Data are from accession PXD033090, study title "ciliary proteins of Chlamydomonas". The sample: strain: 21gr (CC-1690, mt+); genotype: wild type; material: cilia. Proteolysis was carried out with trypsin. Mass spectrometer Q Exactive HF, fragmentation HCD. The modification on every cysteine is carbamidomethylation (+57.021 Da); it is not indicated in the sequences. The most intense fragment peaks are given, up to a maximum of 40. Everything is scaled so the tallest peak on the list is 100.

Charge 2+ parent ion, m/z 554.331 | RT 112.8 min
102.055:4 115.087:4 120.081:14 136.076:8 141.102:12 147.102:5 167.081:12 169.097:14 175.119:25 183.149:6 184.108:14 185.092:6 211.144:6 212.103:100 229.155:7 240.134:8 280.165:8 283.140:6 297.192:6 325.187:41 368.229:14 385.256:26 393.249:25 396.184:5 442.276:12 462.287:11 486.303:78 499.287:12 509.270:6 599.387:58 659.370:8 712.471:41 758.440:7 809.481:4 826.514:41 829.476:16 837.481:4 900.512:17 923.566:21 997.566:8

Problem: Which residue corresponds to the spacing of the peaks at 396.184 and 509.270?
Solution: A gap of 113.086 fits leucine or isoleucine (L/I), residue mass 113.084.

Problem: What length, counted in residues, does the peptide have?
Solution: The peptide has 10 residues.

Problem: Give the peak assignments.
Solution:
- y1 +R, 175.119
- y3 +PL, 385.256
- y4 +T, 486.303
- y5 +I, 599.387
- y6 +L, 712.471
- y7 +N, 826.514
- y8 +P, 923.566
- y8++, 462.287
- b2 +[+42.0106]-AA, 185.092
- b4 +PN, 396.184
- b5 +L, 509.270
- y3-NH3, 368.229
- y7-NH3, 809.481
- b2-H2O, 167.081
- AP-CO internal, 141.102
- AP internal, 169.097
- PL-CO internal, 183.149
- PN-CO internal, 184.108
- PL internal, 211.144
- PN internal, 212.103
- APN internal, 283.140
- PNL internal, 325.187

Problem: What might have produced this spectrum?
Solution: [+42.0106]-AAPNLITPLR 0.99

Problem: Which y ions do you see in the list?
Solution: y1, y3, y4, y5, y6, y7 and y8.

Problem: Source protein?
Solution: Dynein regulatory complex subunit 5 (DRC5, A8HMZ4), residues 2 to 11; the same sequence is also encoded elsewhere (other genes: 1).

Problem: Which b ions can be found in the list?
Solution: b2, b4 and b5.

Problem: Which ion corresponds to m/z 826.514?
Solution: It is y7 at m/z 826.514: the last 7 residues (NLITPLR), charge 1+.